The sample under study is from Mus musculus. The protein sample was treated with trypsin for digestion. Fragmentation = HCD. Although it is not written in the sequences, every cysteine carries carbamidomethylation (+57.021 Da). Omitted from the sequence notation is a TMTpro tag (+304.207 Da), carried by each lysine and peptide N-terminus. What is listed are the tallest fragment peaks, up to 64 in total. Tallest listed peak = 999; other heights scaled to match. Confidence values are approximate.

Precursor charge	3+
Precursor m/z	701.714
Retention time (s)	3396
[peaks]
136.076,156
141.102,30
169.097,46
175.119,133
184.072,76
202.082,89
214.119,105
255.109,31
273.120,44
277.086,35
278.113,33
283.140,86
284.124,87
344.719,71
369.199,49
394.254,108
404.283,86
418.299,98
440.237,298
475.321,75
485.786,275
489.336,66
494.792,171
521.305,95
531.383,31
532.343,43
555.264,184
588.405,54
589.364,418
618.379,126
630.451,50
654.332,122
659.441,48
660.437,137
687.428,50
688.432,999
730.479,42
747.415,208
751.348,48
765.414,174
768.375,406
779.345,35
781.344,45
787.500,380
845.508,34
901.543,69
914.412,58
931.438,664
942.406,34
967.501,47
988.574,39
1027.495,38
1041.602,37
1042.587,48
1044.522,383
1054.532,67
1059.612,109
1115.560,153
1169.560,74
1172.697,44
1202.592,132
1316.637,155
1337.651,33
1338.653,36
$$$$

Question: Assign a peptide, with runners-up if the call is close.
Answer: VAGGVVNSALYNVDAGHR
Confidence: almost certain

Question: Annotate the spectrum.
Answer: 136.076: imm Y, 175.119: y_1, 184.072: int NS-H2O, 202.082: int NS, 214.119: int VN, 255.109: int NSA-H2O, 273.120: int NSA, 278.113: int YN, 369.199: y_3, 404.283: b_1, 440.237: y_4, 475.321: b_2, 532.343: b_3, 555.264: y_5, 589.364: b_4, 654.332: y_6, 660.437: a_5, 688.432: b_5, 751.348: y_7-NH3, 768.375: y_7, 787.500: b_6, 901.543: b_7, 914.412: y_8-NH3, 931.438: y_8, 988.574: b_8, 1027.495: y_9-NH3, 1041.602: b_9-H2O, 1042.587: b_9-NH3, 1044.522: y_9, 1059.612: b_9, 1115.560: y_10, 1172.697: b_10, 1202.592: y_11, 1316.637: y_12

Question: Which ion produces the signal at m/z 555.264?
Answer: The ion observed at m/z 555.264 is y_5. It represents the last 5 residues (DAGHR), charge 1+.

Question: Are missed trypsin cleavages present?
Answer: Count: 0.

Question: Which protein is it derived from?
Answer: Prohibitin 1 (Phb1, P67778), residues 18 to 35.